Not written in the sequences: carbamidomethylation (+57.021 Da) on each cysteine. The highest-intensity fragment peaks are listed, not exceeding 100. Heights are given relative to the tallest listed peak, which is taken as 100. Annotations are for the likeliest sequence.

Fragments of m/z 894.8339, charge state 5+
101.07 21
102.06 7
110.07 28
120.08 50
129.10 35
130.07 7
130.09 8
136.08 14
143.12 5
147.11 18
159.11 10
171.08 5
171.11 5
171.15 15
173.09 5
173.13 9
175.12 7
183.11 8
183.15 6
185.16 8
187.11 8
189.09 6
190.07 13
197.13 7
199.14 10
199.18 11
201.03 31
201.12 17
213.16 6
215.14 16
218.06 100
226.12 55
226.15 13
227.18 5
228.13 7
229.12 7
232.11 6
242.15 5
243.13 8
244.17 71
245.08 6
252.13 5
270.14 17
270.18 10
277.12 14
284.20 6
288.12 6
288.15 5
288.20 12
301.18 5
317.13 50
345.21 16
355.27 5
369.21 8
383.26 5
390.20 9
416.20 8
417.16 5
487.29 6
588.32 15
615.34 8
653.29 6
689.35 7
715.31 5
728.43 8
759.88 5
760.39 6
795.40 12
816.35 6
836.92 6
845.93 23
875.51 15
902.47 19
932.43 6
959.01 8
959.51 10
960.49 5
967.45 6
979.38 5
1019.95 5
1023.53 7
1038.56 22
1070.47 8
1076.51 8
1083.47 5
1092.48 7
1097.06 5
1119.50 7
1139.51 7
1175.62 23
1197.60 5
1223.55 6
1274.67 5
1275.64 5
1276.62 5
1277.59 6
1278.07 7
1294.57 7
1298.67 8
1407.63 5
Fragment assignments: 147.11 -> y1 | 244.17 -> y2 | 345.21 -> y3 | 487.29 -> y5 | 615.34 -> y6 | 728.43 -> y7 | 1038.56 -> y9 | 1175.62 -> y10 | 588.32 -> y10^2 | 759.88 -> y13^2 | 795.40 -> y14^2 | 845.93 -> y15^2 | 902.47 -> y16^2 | 959.01 -> y17^2 | 1023.53 -> y18^2 | 1097.06 -> y19^2 | 218.06 -> b2 | 317.13 -> b3 | 416.20 -> b4 | 1139.51 -> b21^2 | 129.10 -> y1-18 | 130.09 -> y1-17 | 226.15 -> y2-18 | 836.92 -> y15-18^2 | 190.07 -> a2 | 159.11 -> int. SV-28 | 171.08 -> int. TS-18 | 171.15 -> int. VV-28 | 173.09 -> int. TA | 173.13 -> int. VT-28 | 183.11 -> int. VT-18 | 187.11 -> int. SV | 189.09 -> int. TS | 197.13 -> int. IT-18 | 199.14 -> int. VV | 199.18 -> int. II-28 | 201.12 -> int. VT | 215.14 -> int. IT | 227.18 -> int. II | 228.13 -> int. NL | 229.12 -> int. VE | 242.15 -> int. LQ | 243.13 -> int. EI | 245.08 -> int. DE | 252.13 -> int. ATP-18 | 270.14 -> int. ATP | 277.12 -> int. FE | 288.12 -> int. TAD | 288.15 -> int. VTS | 390.20 -> int. LFE | 417.16 -> int. TADE | 101.07 -> imm(Q) | 102.06 -> imm(E) | 110.07 -> imm(H) | 120.08 -> imm(F) | 136.08 -> imm(Y) | 760.39 -> y13^2+i | 959.51 -> y17^2+i
Best match: GCVVTSVESNSN[+0.9840]GRKSEEENLFEIITADEVHYFLQAATPK
Reliability: 0.45
Lower-ranked matches: GCVVTSVESNSNGRKSEEEN[+0.9840]LFEIITADEVHYFLQAATPK, probability 0.40; GCVVTSVESN[+0.9840]SNGRKSEEENLFEIITADEVHYFLQAATPK, probability 0.10
Too few site-determining ions to place the modification firmly.
Source protein: Pleckstrin (PLEK, P08567); Residues: 294-333; Taxon: Homo sapiens

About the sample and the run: Organism: Homo sapiens. The sample: material: peripheral blood mononuclear cells; treatment: untreated control; extract: cytoplasmic proteins; method: LC-MS/MS, Q Exactive. The protease used was trypsin. Fragmented by HCD.